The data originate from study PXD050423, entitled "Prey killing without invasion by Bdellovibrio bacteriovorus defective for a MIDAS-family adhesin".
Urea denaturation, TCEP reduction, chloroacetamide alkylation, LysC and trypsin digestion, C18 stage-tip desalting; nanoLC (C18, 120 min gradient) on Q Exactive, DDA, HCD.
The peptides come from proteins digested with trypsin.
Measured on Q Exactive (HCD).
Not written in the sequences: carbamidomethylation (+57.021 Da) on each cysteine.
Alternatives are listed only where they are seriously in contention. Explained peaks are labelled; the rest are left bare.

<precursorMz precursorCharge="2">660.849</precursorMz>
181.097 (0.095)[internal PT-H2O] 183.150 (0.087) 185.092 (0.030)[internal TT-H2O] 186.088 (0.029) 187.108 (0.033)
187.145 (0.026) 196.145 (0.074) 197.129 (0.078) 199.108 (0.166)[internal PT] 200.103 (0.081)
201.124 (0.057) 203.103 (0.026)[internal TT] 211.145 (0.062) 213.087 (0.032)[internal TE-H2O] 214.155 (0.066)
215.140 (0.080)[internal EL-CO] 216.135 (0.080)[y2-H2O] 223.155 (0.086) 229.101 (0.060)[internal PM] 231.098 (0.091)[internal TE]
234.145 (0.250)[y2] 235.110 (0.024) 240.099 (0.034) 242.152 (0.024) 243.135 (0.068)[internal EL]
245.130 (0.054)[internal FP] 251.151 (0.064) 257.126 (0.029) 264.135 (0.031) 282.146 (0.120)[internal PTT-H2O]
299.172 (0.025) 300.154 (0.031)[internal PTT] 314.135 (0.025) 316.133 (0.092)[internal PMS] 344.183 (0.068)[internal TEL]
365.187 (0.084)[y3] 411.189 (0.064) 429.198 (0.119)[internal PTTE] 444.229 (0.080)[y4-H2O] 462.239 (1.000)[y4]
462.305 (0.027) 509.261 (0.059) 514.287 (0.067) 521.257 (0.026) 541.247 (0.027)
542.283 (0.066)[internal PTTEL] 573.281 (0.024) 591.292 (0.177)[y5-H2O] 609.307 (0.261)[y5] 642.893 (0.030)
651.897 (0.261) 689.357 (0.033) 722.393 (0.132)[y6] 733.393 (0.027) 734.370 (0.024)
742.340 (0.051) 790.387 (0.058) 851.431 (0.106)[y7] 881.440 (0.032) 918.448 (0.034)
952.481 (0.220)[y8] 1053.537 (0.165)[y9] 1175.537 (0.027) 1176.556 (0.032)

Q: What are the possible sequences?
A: VAPTTELFPMSK [almost certain, 99%]

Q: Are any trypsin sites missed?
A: Count: 0.

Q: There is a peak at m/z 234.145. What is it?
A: The peak at m/z 234.145 is assigned to y2, which represents the last 2 residues (SK), charge 1+.